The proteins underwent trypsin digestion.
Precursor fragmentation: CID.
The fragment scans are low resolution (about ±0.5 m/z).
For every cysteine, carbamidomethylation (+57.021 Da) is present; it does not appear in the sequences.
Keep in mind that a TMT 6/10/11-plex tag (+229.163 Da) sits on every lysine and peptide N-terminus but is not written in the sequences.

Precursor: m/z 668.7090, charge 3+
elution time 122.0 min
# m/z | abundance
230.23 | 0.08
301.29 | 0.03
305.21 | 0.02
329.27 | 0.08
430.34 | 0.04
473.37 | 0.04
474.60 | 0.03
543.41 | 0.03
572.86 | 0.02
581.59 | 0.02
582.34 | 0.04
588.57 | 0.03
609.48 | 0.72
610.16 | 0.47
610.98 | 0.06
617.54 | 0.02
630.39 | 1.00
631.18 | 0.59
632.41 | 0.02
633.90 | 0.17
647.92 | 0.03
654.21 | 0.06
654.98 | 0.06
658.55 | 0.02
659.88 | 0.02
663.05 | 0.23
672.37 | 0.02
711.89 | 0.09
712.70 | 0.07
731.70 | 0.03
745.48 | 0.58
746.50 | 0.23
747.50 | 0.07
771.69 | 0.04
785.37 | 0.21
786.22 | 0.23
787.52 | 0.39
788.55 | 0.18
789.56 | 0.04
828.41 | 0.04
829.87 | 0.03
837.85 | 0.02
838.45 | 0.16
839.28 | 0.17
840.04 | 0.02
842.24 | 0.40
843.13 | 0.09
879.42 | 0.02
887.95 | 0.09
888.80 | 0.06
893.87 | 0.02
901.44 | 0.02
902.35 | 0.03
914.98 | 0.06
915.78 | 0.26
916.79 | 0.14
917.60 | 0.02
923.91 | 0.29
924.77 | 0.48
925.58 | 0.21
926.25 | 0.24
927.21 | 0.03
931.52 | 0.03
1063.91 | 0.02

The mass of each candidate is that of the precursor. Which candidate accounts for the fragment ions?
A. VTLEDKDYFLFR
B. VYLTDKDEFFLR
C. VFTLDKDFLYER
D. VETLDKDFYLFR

A
Matched ions (b and y): 16 for A, 6 for B, 6 for C and 12 for D.

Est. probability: 0.99
Annotated peaks:
a1: 301.29
y2-NH3: 305.21
b1: 329.27
b2: 430.34
b3: 543.41
b6^2: 572.86
y4: 582.34
y7^2: 609.48
b7^2: 630.39
precursor-H2O^3: 663.05
b8^2: 711.89
y9^2: 731.70
y5: 745.48
y5 13C: 746.50
b9^2: 785.37
b5: 787.52
b5 13C: 788.55
y11^2: 838.45
b10^2: 842.24
b11^2: 915.78